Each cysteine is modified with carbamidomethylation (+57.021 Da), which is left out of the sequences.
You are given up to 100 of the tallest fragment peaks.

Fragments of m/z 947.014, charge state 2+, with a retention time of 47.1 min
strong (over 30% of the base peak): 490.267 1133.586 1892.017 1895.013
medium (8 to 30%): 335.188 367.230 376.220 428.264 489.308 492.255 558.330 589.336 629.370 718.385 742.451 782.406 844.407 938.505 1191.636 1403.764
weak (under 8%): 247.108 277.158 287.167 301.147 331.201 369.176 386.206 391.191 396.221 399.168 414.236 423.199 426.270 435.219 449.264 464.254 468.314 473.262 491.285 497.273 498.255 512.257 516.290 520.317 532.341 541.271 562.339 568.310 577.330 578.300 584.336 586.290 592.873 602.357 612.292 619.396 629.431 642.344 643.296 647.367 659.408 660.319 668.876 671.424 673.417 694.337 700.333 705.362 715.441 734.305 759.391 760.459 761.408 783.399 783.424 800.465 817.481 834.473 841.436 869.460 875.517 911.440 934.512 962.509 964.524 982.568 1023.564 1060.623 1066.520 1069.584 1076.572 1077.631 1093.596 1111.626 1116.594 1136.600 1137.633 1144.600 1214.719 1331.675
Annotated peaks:
- 490.267: y4
- 589.336: y5 +V
- 718.385: y6 +E
- 1076.572: y10
- 1133.586: y11 +G
- 376.220: b3 +IVY
- 489.308: b4 +I
- 647.367: b6 +AS
- 760.459: b7 +L
- 817.481: b8 +G
- 1403.764: b14
- 426.270: y4-CH4SO
- 1069.584: y11-CH4SO
- 629.370: b6-H2O
- 742.451: b7-H2O
- 938.505: parent-NH3^2+
Assignment: IVYIASLGGSTLEVPVM(+15.99)K
Conf.: 0.90
Mods: oxidation on M17; Intensity explained: 34%; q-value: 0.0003; Source protein: NAD(P)H quinone oxidoreductase, PIG3 family (CCNA_03402, A0A0H3CBI0); Neutral mass: 1892.013 Da; Residues whose order the peaks leave open: I1-Y3, A5-S6, G9-L12, P15-K18

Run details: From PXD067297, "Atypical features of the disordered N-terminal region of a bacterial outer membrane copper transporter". This one is from Caulobacter vibrioides NA1000. Recorded for this sample: strain: NA1000; medium: PYE. Proteins were subjected to digestion with trypsin. Instrument | timsTOF Pro.